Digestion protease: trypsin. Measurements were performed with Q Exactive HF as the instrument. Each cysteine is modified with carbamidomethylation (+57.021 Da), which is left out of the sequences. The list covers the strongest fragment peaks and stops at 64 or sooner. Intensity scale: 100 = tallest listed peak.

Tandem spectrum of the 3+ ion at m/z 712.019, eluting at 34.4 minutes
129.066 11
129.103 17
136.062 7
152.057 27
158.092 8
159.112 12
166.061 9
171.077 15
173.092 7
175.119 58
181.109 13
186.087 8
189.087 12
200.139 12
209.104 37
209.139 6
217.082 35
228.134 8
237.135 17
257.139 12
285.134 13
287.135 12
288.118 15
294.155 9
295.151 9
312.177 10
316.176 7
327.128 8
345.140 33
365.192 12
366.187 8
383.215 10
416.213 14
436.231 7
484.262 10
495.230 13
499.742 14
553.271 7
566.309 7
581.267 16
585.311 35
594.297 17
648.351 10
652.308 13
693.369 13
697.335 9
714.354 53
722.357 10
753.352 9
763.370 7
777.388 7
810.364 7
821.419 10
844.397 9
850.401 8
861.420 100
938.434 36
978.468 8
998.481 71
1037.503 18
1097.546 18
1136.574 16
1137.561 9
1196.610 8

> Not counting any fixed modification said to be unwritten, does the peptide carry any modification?
Modifications to report: none.

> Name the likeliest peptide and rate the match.
TDAGVHATGQVVHFETTAHR
Reliability: 0.99

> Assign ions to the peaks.
175.119 y1+, 312.177 y2+, 383.215 y3+, 484.262 y4+, 585.311 y5+, 714.354 y6+, 861.420 y7+, 998.481 y8+, 499.742 y8++, 1097.546 y9+, 1196.610 y10+, 777.388 y14++, 217.082 b2+, 288.118 b3+, 345.140 b4+, 581.267 b6+, 652.308 b7+, 753.352 b8+, 938.434 b10+, 1037.503 b11+, 1136.574 b12+, 158.092 y1-NH3+, 295.151 y2-NH3+, 366.187 y3-NH3+, 844.397 y7-NH3+, 327.128 b4-H2O+, 189.087 a2+, 553.271 a6+, 129.066 internal AG, 173.092 internal AT, 181.109 internal HA-CO, 186.087 internal GQ, 200.139 internal QV-CO, 209.104 internal HA, 209.139 internal VH-CO, 228.134 internal QV, 237.135 internal VH, 257.139 internal HF-CO, 285.134 internal HF, 287.135 internal TGQ, 294.155 internal GVH, 365.192 internal AGVH

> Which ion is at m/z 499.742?
The ion y8++ accounts for m/z 499.742: the last 8 residues (HFETTAHR), charge 2+.

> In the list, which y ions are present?
y1, y2, y3, y4, y5, y6, y7, y8, y9, y10 and y14.

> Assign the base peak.
The m/z 861.420 peak is y7+, meaning the last 7 residues (FETTAHR), charge 1+.

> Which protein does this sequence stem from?
tRNA pseudouridine synthase A (truA, B4EZF7, Proteus mirabilis), residues 67 to 86.